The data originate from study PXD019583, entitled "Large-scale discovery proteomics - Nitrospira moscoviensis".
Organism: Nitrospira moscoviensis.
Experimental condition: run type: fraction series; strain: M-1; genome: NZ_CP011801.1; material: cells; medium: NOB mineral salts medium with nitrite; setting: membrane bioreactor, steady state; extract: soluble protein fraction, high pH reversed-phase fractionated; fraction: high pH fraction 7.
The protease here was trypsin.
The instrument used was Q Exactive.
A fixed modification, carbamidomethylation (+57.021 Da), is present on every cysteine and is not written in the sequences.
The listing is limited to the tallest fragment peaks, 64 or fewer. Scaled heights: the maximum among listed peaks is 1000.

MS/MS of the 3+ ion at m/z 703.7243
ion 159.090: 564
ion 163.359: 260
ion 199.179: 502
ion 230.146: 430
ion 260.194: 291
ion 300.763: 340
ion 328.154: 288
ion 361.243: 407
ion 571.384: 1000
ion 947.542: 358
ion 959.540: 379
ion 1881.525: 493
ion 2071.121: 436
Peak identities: {"159.090": "imm W", "230.146": "b2", "260.194": "y2", "361.243": "y3", "571.384": "y5", "947.542": "b9-NH3", "959.540": "y9"}
Proposed sequence: TKLGVHQSLWGTTEPLTLK - very likely, 90%
Monoisotopic mass: 2108.1630 Da | Matched intensity: 60% | Bonds covered: 5 of 18 | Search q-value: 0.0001 | Source protein: Lipoprotein (NITMOv2_1176, A0A0K2GAH5) | Protein positions: 63-81 | Species: Nitrospira moscoviensis | Precursor neutral mass: 2108.151 Da